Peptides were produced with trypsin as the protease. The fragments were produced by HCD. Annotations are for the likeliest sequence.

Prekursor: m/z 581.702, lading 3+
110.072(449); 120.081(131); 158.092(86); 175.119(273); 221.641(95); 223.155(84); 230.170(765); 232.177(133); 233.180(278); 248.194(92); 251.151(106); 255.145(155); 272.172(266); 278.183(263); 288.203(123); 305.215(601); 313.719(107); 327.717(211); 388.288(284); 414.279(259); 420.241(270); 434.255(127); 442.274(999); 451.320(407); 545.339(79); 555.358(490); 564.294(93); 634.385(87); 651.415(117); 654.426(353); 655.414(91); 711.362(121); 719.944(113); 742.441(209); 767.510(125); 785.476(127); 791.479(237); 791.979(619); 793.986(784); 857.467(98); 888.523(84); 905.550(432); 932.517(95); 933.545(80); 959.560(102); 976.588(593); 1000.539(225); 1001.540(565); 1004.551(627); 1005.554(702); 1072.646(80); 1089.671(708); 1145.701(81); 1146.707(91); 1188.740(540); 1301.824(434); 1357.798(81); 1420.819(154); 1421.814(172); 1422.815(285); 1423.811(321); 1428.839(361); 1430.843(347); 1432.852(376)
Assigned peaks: y1 +R = 175.119, y2 +P = 272.172, y6 = 905.550, y7 +A = 976.588, y8 +L = 1089.671, y8^2+ = 545.339, y9 +V = 1188.740, y10 +L = 1301.824, y10^2+ = 651.415, b1 +[TMTpro]-H = 442.274, b1^2+ = 221.641, b2 +L = 555.358, b2^2+ = 278.183, b3 +V = 654.426, b3^2+ = 327.717, b4 +L = 767.510, y1-17 = 158.092, y2-17 = 255.145, y6-17 = 888.523, y7-17 = 959.560, y8-17 = 1072.646, a1 = 414.279, int(GGSK[TMTpro]) = 634.385, immonium H = 110.072, cleaved tag = 305.215
Best candidate: [TMTpro]-HLVLAGGSK[TMTpro]PR
How sure: 99%
Calculated monoisotopic mass: 1742.0812 Da
Explained intensity: 44%
Backbone bonds with an ion: 7 of 10
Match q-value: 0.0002
Organism: Homo sapiens
Measured neutral mass: 1742.084 Da
Order not shown by the fragments: G6-K9